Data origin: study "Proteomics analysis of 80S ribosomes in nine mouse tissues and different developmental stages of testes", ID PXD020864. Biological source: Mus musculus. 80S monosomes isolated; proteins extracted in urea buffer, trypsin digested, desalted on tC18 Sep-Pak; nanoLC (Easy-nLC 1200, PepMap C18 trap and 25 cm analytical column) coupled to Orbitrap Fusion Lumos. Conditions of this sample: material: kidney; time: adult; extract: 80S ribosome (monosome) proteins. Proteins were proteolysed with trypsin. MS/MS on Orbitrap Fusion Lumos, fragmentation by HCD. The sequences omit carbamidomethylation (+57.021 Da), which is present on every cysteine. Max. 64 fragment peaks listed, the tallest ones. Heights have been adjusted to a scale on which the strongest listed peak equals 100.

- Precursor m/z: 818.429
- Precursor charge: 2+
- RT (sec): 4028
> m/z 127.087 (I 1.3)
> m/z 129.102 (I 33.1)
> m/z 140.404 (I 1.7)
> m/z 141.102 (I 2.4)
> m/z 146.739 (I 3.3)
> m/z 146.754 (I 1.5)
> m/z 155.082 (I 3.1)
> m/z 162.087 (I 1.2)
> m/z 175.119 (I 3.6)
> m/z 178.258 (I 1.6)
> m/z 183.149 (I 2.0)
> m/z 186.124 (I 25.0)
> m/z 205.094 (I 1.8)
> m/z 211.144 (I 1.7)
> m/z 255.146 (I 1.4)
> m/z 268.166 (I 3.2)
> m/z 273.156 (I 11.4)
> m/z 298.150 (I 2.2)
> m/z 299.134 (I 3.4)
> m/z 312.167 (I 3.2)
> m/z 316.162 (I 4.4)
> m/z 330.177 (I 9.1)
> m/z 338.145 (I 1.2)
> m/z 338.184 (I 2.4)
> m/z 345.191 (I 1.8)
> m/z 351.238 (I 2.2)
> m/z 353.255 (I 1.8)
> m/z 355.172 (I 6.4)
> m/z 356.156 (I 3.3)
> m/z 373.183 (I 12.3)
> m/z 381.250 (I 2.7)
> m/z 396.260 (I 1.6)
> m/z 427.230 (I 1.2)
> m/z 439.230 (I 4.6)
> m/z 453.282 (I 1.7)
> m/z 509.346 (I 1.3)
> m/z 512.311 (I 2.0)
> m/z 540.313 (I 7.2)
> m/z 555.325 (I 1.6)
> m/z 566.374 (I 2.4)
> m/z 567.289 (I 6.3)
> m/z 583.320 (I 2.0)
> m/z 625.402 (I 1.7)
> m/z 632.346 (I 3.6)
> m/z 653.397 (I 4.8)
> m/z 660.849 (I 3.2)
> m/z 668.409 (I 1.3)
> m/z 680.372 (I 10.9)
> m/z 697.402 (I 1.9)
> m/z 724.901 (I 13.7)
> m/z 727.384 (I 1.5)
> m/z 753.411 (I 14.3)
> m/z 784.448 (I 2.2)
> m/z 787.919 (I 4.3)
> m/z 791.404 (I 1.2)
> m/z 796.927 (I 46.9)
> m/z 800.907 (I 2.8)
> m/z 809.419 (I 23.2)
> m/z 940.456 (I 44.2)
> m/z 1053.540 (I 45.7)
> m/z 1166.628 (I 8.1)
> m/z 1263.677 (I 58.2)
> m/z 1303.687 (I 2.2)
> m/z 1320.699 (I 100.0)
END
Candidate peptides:
#1 [Carbamyl]-SGKGPILMELQTYR 0.85
#2 another sequence or form 0.15
PTMs: carbamylation on the N-terminus
Molecular formula: C71H118N20O22S
Calculated mass: 1634.8450 Da
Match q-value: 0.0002
Protein: Pyruvate dehydrogenase E1 component subunit alpha, somatic form, mitochondrial (Pdha1, P35486)
Residues: 275-288
Precursor neutral mass: 1634.843 Da
Fragment assignments:
127.087  internal GP-CO
155.082  internal GP
175.119  y1
183.149  internal PI-CO
186.124  internal GK
211.144  internal PI
268.166  internal GPI
298.150  b3-H2O
299.134  b3-NH3
316.162  b3
338.184  y2
345.191  a4
355.172  b4-H2O
356.156  b4-NH3
373.183  b4
381.250  internal GPIL
396.260  internal KGPI
439.230  y3
555.325  a6
567.289  y4
583.320  b6
632.346  y10^2+
660.849  y11^2+
680.372  y5
724.901  y12^2+
753.411  y13^2+
791.404  y6-H2O
809.419  y6
940.456  y7
1053.540  y8
1166.628  y9
1263.677  y10
1320.699  y11